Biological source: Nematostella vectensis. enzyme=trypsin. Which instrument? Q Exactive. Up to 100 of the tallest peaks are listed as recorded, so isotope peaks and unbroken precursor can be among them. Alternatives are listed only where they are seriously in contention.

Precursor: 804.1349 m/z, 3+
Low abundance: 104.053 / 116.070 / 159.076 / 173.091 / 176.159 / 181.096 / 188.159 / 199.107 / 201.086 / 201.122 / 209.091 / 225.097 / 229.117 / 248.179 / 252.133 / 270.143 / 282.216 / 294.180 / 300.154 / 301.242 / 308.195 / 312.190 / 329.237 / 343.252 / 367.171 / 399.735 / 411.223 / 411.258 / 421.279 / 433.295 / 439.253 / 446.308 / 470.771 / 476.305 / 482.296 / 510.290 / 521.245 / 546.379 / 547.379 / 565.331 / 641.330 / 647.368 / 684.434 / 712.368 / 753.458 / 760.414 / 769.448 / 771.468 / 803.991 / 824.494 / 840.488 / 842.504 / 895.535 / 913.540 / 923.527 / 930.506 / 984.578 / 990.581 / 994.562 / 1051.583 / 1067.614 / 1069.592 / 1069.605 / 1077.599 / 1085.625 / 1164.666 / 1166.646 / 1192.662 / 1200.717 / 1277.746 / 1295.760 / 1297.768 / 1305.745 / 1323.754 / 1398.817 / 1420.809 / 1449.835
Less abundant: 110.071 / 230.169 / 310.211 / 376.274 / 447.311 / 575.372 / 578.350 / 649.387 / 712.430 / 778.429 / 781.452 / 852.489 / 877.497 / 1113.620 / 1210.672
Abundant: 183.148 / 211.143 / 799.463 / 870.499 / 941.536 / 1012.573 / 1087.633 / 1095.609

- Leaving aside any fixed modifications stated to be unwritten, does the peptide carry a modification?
  Yes, report a TMT 6/10/11-plex tag on the N-terminus and a TMT 6/10/11-plex tag on K19.

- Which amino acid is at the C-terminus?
  K = lysine.

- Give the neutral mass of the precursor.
  The neutral mass is 2409.383 Da, from (m/z − 1.00728) × 3.

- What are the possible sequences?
  - (tmt)-VFVHSAAATPIPLVEAMAK(tmt) 99%

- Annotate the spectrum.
  376.274	y1
447.311	y2
578.350	y3
649.387	y4
778.429	y5
877.497	y6
439.253	y6++
990.581	y7
1087.633	y8
1200.717	y9
1297.768	y10
1398.817	y11
329.237	b1
476.305	b2
575.372	b3
712.430	b4
799.463	b5
870.499	b6
941.536	b7
1012.573	b8
1113.620	b9
1210.672	b10
1323.754	b11
1420.809	b12
760.414	y5-H2O
781.452	b5-H2O
852.489	b6-H2O
923.527	b7-H2O
994.562	b8-H2O
1095.609	b9-H2O
1192.662	b10-H2O
1305.745	b11-H2O
301.242	a1
547.379	a3
684.434	a4
771.468	a5
842.504	a6
913.540	a7
984.578	a8
1085.625	a9
1295.760	a11
159.076	int SA
173.091	int AT
181.096	int TP-H2O
183.148	int PI-CO
199.107	int TP
201.086	int EA
201.122	int VE-CO
211.143	int PI
225.097	int HS
229.117	int VE
252.133	int ATP-H2O
270.143	int ATP
294.180	int TPI-H2O
300.154	int VEA
308.195	int PIP
310.211	int PLV
312.190	int TPI
367.171	int HSAA
421.279	int PIPL
510.290	int PLVEA
641.330	int PLVEAM
104.053	M immonium
110.071	H immonium
230.169	tag ion

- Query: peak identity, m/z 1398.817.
  m/z 1398.817 = y11; the last 11 residues (TPIPLVEAMAK), charge 1+.

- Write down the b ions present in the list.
  b1, b2, b3, b4, b5, b6, b7, b8, b9, b10, b11 and b12.

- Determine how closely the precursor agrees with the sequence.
  The deviation from the calculated m/z of 804.1359 is -1.3 ppm.

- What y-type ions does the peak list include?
  y1, y2, y3, y4, y5, y6, y7, y8, y9, y10 and y11.